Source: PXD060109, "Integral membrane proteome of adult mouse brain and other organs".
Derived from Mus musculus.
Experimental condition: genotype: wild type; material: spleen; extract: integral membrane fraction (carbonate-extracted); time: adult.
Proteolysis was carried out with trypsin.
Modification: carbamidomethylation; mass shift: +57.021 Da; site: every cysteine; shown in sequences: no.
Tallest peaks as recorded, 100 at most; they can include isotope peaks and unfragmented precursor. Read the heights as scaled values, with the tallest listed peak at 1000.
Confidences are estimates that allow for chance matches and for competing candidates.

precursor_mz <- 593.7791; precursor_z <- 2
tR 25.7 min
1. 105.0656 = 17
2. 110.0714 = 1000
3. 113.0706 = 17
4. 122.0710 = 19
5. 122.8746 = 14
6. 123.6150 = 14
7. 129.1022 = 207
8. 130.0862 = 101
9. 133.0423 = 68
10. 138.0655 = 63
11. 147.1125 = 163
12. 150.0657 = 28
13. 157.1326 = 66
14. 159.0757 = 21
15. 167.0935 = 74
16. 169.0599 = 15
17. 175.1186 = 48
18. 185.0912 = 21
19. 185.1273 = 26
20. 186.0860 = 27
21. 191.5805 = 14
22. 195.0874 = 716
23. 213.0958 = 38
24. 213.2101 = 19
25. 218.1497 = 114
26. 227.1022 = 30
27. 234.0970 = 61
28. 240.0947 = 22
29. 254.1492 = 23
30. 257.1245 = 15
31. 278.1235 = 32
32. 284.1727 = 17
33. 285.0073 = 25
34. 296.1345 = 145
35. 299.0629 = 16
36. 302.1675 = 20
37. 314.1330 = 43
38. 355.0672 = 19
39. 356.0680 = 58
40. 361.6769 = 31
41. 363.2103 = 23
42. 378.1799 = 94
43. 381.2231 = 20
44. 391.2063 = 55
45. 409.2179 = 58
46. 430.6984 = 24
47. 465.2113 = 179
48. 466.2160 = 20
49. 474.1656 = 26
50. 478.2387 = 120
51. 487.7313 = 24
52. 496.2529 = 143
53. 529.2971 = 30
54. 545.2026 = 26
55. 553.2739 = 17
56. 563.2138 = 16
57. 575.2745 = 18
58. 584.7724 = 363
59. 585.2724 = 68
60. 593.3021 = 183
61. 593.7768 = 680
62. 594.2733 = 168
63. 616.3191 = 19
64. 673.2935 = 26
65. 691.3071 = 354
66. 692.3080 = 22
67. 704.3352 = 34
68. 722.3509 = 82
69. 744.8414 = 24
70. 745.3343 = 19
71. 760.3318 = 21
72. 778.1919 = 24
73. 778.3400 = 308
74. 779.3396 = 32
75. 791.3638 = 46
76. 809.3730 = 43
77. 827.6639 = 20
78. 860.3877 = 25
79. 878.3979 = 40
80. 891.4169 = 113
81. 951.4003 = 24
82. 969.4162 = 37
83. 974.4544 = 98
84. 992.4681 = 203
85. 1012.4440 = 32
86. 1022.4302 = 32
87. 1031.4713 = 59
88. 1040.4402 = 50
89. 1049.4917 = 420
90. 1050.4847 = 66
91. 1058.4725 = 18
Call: HGTISPESCAK [confident, 99%]
Elemental formula: C48H79N15O18S | Calculated mass: 1185.5448 Da | Error: -1.0 ppm | Species: Mus musculus | Order taken from the database: P6-E7
Peak assignments: 147.1125: y1; 218.1497: y2; 378.1799: y3; 465.2113: y4; 691.3071: y6; 778.3400: y7; 891.4169: y8; 992.4681: y9; 1049.4917: y10; 195.0874: b2; 296.1345: b3; 409.2179: b4; 496.2529: b5; 722.3509: b7; 361.6769: b7^2; 809.3730: b8; 969.4162: b9; 1040.4402: b10; 129.1022: y1-18; 130.0862: y1-17; 673.2935: y6-18; 760.3318: y7-18; 974.4544: y9-18; 487.7313: y9-18^2; 1031.4713: y10-18; 278.1235: b3-18; 391.2063: b4-18; 478.2387: b5-18; 704.3352: b7-18; 791.3638: b8-18; 951.4003: b9-18; 1022.4302: b10-18; 167.0935: a2; 381.2231: a4; 1012.4440: a10; 584.7724: parent-18^2; 593.7768: parent^2; 159.0757: int. GT; 185.0912: int. SP; 227.1022: int. PE; 314.1330: int. SPE; 474.1656: int. PESC; 545.2026: int. PESCA; 110.0714: immonium H; 133.0423: immonium C(cam); 466.2160: y4 M+1; 585.2724: parent-18^2 M+1; 594.2733: parent^2 M+1; 692.3080: y6 M+1; 779.3396: y7 M+1